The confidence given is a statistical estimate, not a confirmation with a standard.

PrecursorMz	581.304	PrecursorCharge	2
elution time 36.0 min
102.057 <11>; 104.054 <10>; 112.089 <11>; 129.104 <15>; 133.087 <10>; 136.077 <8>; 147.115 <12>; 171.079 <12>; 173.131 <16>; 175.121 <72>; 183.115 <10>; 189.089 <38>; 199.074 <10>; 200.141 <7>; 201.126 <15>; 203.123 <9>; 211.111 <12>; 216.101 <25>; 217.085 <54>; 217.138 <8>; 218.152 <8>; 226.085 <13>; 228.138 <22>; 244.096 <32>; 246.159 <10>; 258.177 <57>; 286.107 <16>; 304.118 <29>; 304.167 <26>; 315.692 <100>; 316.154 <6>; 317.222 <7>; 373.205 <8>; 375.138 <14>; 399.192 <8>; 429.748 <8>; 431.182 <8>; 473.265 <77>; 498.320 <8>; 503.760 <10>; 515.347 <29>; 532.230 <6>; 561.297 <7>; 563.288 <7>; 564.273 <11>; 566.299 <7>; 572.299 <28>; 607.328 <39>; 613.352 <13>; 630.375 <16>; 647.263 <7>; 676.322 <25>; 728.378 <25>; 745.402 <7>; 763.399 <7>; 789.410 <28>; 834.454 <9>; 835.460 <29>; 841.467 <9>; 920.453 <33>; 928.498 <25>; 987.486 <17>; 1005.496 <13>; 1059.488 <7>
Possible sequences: {"SESLDDALRR": 0.99}
Formula: C46H80N16O19
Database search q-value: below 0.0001
Protein: Small ribosomal subunit protein bS21 (rpsU, A0AB35G0Y4)
Neutral mass: 1160.593 Da
Fragment annotation: 102.057 immonium E, 112.089 immonium R-NH3, 173.131 internal SL-CO, 175.121 y1, 183.115 internal SL-H2O, 189.089 a2, 199.074 b2-H2O, 201.126 internal SL, 217.085 b2, 286.107 b3-H2O, 304.118 b3, 315.692 y5++, 316.154 internal SLD, 373.205 y6++, 399.192 b4-H2O, 429.748 y7++, 431.182 internal SLDD, 473.265 y8++, 498.320 y4-NH3, 515.347 y4, 532.230 b5, 572.299 prec-H2O++, 613.352 y5-NH3, 630.375 y5, 647.263 b6, 728.378 y6-NH3, 745.402 y6, 841.467 y7-NH3, 928.498 y8-NH3, 987.486 b9
Probable second peptide in the scan: NEMIDEDVAK [z=2] - 147.115 y1, 218.152 y2, 244.096 b2, 317.222 y3, 375.138 b3, 561.297 y5, 676.322 y6, 789.410 y7, 920.453 y8

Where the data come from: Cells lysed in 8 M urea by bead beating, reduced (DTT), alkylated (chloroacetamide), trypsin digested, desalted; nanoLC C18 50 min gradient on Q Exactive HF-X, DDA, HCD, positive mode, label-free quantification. The sample: material: bacterial cells; medium: meat simulation medium; time: exponential growth phase. Enzyme used for proteolysis: trypsin. Spectra were acquired by HCD fragmentation; the instrument was Q Exactive HF-X.